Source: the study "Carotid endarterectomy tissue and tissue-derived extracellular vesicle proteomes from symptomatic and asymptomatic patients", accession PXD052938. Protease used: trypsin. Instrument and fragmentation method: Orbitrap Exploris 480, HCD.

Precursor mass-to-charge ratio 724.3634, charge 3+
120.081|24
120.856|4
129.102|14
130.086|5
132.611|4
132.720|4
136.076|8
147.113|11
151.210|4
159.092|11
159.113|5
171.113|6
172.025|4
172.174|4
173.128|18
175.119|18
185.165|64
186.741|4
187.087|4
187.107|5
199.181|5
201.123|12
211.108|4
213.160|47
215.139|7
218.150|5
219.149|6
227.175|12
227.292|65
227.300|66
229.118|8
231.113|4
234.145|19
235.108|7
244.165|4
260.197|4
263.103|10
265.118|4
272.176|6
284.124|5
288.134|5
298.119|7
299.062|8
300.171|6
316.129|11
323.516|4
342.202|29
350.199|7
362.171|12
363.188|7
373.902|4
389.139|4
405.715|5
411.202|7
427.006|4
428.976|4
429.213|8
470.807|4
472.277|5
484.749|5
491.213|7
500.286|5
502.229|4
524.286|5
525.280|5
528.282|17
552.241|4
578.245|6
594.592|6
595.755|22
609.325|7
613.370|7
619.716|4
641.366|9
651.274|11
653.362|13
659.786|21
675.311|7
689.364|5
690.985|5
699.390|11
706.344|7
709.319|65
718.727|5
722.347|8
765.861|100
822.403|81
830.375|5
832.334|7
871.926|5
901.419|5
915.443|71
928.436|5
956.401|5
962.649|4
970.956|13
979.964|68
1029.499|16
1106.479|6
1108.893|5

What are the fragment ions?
[(175.119, "y1 +R"), (699.390, "y6"), (350.199, "y6++"), (484.749, "y9++ +GPD"), (595.755, "y10++ +C(cys)"), (659.786, "y11++ +Q"), (709.319, "y12++ +V"), (765.861, "y13++ +I"), (822.403, "y14++ +I"), (915.443, "y15++ +W"), (979.964, "y16++ +E"), (1029.499, "y17++ +V"), (213.160, "b2 +LV"), (342.202, "b3 +E"), (528.282, "b4 +W"), (641.366, "b5 +I"), (651.274, "y11-NH3++"), (970.956, "y16-H2O++"), (185.165, "a2"), (500.286, "a4"), (613.370, "a5"), (199.181, "II-CO internal"), (201.123, "VE-CO internal"), (211.108, "VE-H2O internal"), (227.175, "II internal"), (229.118, "VE internal"), (272.176, "WI-CO internal"), (288.134, "EW-CO internal"), (298.119, "EW-H2O internal"), (300.171, "WI internal"), (316.129, "EW internal"), (411.202, "EWI-H2O internal"), (429.213, "EWI internal"), (525.280, "PDVGR internal"), (159.092, "imm(W)")]

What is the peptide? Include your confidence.
1) LVEWIIVQC(cys)GPDVGRPDR, probability 0.90

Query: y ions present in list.
y1, y6, y9, y10, y11, y12, y13, y14, y15, y16 and y17.

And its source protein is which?
Transgelin (TAGLN, Q01995), residues 30 to 47.